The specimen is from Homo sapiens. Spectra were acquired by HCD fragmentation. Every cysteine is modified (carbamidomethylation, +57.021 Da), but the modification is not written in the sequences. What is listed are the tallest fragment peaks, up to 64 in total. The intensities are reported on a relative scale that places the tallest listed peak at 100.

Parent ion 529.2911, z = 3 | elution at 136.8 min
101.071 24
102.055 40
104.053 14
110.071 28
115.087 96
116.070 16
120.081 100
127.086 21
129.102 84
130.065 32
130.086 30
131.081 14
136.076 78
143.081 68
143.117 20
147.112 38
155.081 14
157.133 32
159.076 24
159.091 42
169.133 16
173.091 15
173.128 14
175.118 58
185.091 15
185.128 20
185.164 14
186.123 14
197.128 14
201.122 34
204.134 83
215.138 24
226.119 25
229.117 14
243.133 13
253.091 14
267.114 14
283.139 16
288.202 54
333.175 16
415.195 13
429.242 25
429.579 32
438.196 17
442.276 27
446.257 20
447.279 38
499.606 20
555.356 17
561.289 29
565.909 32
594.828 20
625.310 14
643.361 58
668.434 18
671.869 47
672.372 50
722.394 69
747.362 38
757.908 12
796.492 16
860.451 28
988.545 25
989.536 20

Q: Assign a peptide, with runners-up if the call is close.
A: AATGPSIKIWDLEGK
P(correct): 0.99

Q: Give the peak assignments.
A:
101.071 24 ?
102.055 40 immonium E
104.053 14 ?
110.071 28 ?
115.087 96 a2
116.070 16 ?
120.081 100 ?
127.086 21 ?
129.102 84 y1-18
130.065 32 ?
130.086 30 y1-17
131.081 14 ?
136.076 78 ?
143.081 68 b2
143.117 20 ?
147.112 38 y1
155.081 14 ?
157.133 32 ?
159.076 24 ?
159.091 42 immonium W
169.133 16 ?
173.091 15 ?
173.128 14 ?
175.118 58 ?
185.091 15 ?
185.128 20 ?
185.164 14 ?
186.123 14 y2-18
197.128 14 ?
201.122 34 ?
204.134 83 y2
215.138 24 ?
226.119 25 b3-18
229.117 14 ?
243.133 13 ?
253.091 14 ?
267.114 14 ?
283.139 16 b4-18
288.202 54 ?
333.175 16 y3
415.195 13 internal IWD
429.242 25 ?
429.579 32 ?
438.196 17 ?
442.276 27 ?
446.257 20 y4
447.279 38 ?
499.606 20 ?
555.356 17 ?
561.289 29 y5
565.909 32 ?
594.828 20 y10^2
625.310 14 ?
643.361 58 y11^2
668.434 18 ?
671.869 47 y12^2
672.372 50 y12^2 iso1
722.394 69 y13^2
747.362 38 y6
757.908 12 y14^2
796.492 16 ?
860.451 28 y7
988.545 25 y8
989.536 20 ?

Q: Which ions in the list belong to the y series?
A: y1, y2, y3, y4, y5, y6, y7, y8, y10, y11, y12, y13 and y14.

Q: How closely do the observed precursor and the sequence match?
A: Compared with the calculated m/z (529.2910), the error amounts to +0.2 ppm.

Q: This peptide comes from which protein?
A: Small ribosomal subunit protein RACK1 (RACK1, P63244), residues 250 to 264.